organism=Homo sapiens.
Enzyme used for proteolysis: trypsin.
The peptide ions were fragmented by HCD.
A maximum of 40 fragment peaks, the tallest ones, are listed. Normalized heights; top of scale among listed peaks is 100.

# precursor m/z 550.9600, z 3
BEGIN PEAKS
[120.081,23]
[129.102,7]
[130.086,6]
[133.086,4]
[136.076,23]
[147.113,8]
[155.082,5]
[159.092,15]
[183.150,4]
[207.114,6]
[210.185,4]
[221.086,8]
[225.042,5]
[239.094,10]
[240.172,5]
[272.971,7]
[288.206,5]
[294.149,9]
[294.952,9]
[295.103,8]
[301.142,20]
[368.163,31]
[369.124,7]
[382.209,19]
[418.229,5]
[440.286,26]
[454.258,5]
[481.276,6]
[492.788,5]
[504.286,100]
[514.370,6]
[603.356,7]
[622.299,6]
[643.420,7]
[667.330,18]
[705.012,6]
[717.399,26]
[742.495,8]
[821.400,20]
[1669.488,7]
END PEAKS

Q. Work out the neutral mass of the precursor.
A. 1649.858 Da, obtained as 3 × (m/z − 1.00728).

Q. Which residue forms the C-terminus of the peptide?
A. K, that is, lysine.

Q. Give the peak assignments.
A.
imm. F 120.08
y1-H2O 129.10
y1-NH3 130.09
imm. Y 136.08
y1 147.11
int PG 155.08
imm. W 159.09
y2 294.15
b3 368.16
int PGLN 382.21
y4-CH4SO 440.29
int PGLNV 481.28
y9^2 492.79
y4 504.29
y5 603.36
b5 667.33
y6 717.40
b7 821.40

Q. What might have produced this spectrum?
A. YGFLWPGLNVPLM(ox)K
ID confidence: fairly confident

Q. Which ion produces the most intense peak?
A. Ion: y4. m/z: 504.286. Corresponds to the last 4 residues (PLMK), charge 1+.

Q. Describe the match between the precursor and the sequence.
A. The m/z should be 550.9619 in theory, so the error is -3.5 ppm.